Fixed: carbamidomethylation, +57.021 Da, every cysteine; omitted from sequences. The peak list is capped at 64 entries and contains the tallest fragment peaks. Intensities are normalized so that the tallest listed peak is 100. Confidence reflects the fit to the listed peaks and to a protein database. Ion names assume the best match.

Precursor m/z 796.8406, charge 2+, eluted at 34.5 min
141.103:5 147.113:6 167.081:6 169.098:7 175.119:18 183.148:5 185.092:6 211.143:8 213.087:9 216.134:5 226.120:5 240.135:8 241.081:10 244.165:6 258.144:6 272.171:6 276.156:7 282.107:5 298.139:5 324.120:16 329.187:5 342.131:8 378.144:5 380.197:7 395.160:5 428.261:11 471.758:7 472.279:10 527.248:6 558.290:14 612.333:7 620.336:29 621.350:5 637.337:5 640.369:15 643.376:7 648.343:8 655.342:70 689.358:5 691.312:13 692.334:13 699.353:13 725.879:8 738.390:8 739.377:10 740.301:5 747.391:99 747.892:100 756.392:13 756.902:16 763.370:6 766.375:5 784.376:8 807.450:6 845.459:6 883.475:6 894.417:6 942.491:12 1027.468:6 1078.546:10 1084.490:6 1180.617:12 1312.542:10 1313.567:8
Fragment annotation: 147.11 -> y1, 276.16 -> y2, 558.29 -> y5, 655.34 -> y6, 784.38 -> y7, 1027.47 -> y9, 1084.49 -> y10, 740.30 -> y13^2, 211.14 -> b2, 378.14 -> b3, 258.14 -> y2-H2O, 637.34 -> y6-H2O, 766.38 -> y7-H2O, 691.31 -> y13-H3PO4^2, 183.15 -> a2
Proposed sequence: LPS(+79.97)MGDQEPPGQEK (0.99)
Modified residues: phosphorylation on S3
Precursor mass error: +4.8 ppm
Cleavages seen: 10 of 13
Species: Mus musculus
Precursor neutral mass: 1591.667 Da
Stretches of unproven order: D6-Q7, P10-Q12

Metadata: Sample species: Mus musculus. Recorded for this sample: strain: C57; material: sensorimotor cortex homogenate; treatment: alpha-synuclein preformed fibrils; time: 3 months post-injection; extract: phosphopeptide enrichment (PolyMAC). Proteolysis was carried out with trypsin. MS2 spectra: HCD, acquired on Orbitrap Fusion Lumos.